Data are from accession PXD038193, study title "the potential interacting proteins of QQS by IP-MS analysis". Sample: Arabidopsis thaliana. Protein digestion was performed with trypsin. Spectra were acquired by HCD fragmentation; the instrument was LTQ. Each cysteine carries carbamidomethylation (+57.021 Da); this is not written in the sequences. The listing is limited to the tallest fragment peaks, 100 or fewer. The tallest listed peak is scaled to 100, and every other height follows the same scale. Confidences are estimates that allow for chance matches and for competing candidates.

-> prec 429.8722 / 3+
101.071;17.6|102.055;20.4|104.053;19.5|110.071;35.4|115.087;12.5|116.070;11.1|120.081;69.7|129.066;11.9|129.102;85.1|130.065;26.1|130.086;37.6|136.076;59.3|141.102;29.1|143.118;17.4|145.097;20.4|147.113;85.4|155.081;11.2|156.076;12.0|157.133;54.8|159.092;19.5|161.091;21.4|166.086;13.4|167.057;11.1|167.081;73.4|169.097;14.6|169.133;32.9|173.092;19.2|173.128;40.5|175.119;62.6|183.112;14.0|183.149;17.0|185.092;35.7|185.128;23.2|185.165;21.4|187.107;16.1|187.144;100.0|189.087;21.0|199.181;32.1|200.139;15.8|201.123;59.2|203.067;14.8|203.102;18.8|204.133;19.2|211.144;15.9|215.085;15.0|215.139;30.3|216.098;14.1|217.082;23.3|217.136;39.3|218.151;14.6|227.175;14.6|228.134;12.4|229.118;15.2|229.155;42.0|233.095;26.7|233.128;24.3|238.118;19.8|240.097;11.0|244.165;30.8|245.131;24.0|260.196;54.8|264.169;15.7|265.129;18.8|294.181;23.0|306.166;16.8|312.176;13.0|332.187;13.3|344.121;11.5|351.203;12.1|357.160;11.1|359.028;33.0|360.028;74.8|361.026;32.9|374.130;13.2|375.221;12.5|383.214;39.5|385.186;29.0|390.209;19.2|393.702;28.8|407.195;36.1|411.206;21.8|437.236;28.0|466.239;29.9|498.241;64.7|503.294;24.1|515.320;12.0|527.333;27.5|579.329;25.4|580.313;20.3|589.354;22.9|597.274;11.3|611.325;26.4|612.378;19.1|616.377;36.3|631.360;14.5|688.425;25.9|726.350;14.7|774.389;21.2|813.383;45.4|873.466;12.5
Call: EMTLSDIDAHR (prob. 0.99)
Precursor error: +1.8 ppm
Intensity explained: 15%
Order not shown by the fragments: E1-L4
Matched peaks: 175.119 y1, 312.176 y2, 383.214 y3, 498.241 y4, 611.325 y5, 306.166 y5(2+), 726.350 y6, 813.383 y7, 407.195 y7(2+), 102.055 a1, 233.095 a2, 104.053 immonium M, 110.071 immonium H